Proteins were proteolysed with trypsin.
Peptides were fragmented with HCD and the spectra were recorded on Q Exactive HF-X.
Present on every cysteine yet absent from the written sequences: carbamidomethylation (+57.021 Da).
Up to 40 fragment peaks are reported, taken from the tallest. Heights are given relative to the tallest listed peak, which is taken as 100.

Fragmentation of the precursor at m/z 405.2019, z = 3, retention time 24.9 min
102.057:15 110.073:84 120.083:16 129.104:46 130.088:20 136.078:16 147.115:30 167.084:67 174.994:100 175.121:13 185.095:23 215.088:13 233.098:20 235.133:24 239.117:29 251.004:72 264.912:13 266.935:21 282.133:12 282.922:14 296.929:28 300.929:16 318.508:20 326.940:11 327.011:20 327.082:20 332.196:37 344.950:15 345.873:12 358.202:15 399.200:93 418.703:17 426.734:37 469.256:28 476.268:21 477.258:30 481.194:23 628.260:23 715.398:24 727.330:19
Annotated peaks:
  147.115 y1 +K
  332.196 y3 +GQ
  469.256 y4 +H
  235.133 y4^2+
  715.398 y6 +FV
  358.202 y6^2+
  426.734 y7^2+ +H
  477.258 y8^2+ +T
  318.508 y8^3+
  129.104 y1-H2O
  130.088 y1-NH3
  481.194 b4-H2O
  628.260 b5-H2O
  727.330 b6-H2O
  102.057 a1
  233.098 a2
  399.200 p-H2O^3+
  239.117 internal-TH
  110.073 Imm-H
  120.083 Imm-F
Interpretation: EMTHFVHGQK
Estimated confidence: firm
Modifications: none
Formula: C53H80N16O15S
Calculated monoisotopic mass: 1212.5710 Da
Mass error: +10.6 ppm
Share of listed intensity explained: 55%
Bonds covered: 6 of 9